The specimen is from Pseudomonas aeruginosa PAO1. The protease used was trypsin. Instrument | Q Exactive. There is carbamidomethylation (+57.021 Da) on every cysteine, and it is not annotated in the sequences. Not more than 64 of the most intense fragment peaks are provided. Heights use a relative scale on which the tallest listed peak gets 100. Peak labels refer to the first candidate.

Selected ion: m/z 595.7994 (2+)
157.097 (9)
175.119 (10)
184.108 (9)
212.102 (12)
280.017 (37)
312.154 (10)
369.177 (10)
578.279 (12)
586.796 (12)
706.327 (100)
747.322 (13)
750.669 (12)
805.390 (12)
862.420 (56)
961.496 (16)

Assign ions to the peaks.
157.097 int VG, 175.119 y1, 212.102 b2-H2O, 312.154 b3-NH3, 369.177 b4-NH3, 578.279 y5, 586.796 prec-H2O(2+), 706.327 y7, 805.390 y8, 862.420 y9, 961.496 y10

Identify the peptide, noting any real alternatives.
QTVGVGAGQMSR - 0.99

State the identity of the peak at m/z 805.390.
m/z 805.390 is due to y8, that is, the last 8 residues (VGAGQMSR), charge 1+.

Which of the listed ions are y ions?
y1, y5, y7, y8, y9 and y10.